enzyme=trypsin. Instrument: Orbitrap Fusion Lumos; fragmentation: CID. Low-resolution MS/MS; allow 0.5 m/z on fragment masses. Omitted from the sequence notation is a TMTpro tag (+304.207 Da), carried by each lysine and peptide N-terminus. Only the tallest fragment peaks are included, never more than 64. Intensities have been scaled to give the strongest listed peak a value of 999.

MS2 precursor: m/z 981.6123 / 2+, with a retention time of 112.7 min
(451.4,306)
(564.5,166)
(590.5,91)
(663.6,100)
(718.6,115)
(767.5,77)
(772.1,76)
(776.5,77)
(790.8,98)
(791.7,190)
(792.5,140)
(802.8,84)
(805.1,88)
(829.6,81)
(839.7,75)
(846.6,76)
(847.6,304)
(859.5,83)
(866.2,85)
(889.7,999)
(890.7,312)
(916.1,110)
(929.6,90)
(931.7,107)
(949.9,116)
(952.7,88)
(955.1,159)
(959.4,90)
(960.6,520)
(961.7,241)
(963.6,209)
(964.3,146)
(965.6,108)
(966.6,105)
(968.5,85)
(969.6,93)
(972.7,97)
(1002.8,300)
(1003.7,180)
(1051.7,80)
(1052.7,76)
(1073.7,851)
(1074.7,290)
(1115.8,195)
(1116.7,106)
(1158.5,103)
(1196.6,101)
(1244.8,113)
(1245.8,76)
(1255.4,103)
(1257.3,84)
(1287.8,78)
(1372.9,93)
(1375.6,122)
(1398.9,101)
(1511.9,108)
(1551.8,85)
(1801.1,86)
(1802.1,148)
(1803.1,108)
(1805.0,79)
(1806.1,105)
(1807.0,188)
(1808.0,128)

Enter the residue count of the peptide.
Number of residues: 12.

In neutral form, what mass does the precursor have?
1961.210 Da; that is (m/z − 1.00728) times 2.

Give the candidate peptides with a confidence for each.
ATLQEILPEVLK - 0.99

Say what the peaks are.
{"451.4": "y1", "564.5": "y2", "590.5": "b3", "663.6": "y3", "718.6": "b4", "829.6": "b5-H2O", "847.6": "b5", "889.7": "y5", "890.7": "y5 13C", "960.6": "b6", "961.7": "b6 13C", "972.7": "parent-H2O²⁺", "1002.8": "y6", "1003.7": "y6 13C", "1073.7": "b7", "1074.7": "b7 13C", "1115.8": "y7", "1116.7": "y7 13C", "1244.8": "y8", "1245.8": "y8 13C", "1372.9": "y9", "1398.9": "b10", "1511.9": "b11"}

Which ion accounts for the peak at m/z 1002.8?
m/z 1002.8 is due to y6, that is, the last 6 residues (LPEVLK), charge 1+.

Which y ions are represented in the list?
y1, y2, y3, y5, y6, y7, y8 and y9.

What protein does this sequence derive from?
Myb-binding protein 1A (MYBBP1A, Q9BQG0), residues 191 to 202.